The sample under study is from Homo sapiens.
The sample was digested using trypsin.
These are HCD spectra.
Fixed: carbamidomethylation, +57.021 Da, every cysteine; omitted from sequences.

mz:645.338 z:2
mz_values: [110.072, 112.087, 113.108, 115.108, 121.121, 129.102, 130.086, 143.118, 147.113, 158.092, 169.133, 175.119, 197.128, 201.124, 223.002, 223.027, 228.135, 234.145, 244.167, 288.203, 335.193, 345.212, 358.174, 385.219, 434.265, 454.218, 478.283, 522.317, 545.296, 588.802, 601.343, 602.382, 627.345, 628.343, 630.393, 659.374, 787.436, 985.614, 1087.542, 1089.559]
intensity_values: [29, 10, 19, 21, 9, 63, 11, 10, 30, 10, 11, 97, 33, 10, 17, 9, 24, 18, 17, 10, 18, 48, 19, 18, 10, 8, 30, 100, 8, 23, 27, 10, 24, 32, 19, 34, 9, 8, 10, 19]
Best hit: ISSSQQHPHLR [very strong]
Modifications: none
Formula: C54H88N20O17
Calculated mass: 1288.6636 Da
Bonds covered: 7 of 10
Protein: Neurofibromin (NF1, P21359)
Position in protein: 2584-2594
Taxon: Homo sapiens
Observed mass: 1288.661 Da
Stretches of unproven order: S3-Q5, P8-H9
Assigned peaks: 522.32: y4 | 175.12: y1 | 659.37: y5 | 110.07: immonium H | 588.80: y10++ | 1089.56: y9 | 158.09: y1-NH3 | 288.20: y2 | 112.09: immonium R-NH3 | 201.12: b2 | 787.44: y6